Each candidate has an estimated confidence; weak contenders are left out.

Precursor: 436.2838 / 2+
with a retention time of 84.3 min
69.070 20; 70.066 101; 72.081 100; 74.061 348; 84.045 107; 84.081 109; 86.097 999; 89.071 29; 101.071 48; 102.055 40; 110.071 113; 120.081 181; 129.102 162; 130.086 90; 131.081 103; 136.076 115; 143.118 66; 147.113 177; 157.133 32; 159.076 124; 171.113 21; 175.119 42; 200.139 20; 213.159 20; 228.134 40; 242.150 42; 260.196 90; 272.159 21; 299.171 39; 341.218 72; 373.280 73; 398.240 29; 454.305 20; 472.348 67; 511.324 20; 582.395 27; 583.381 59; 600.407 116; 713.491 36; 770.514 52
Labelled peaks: 147.113 y1; 260.196 y2; 373.280 y3; 472.348 y4; 600.407 y5; 713.491 y6; 770.514 y7; 159.076 b2; 272.159 b3; 129.102 y1-18; 130.086 y1-17; 583.381 y5-17; 74.061 a1; 131.081 a2; 143.118 int GI-28; 171.113 int GI; 200.139 int QV-28; 213.159 int VL; 228.134 int QV; 242.150 int IQ; 299.171 int GIQ; 341.218 int IQV; 398.240 int GIQV; 454.305 int IQVL; 72.081 imm. V; 84.045 imm. Q-17; 84.081 imm. K-17; 86.097 imm. L/I; 101.071 imm. Q
Best hit: TGIQVLLK
P(correct): 0.99
Alternatives: nothing close
Calculated mass: 870.5539 Da
Error: -0.9 ppm
Share of listed intensity explained: 82%
Backbone bonds with an ion: 7 of 7
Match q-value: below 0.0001
From protein: Clustered mitochondria protein homolog (CLUH, O75153)
Position in protein: 937-944
Observed mass: 870.553 Da
Stretches of unproven order: none

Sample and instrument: Species listed for the study: Homo sapiens and Mus musculus. The digest was prepared with trypsin. The mass spectrometer used for acquisition was Q Exactive.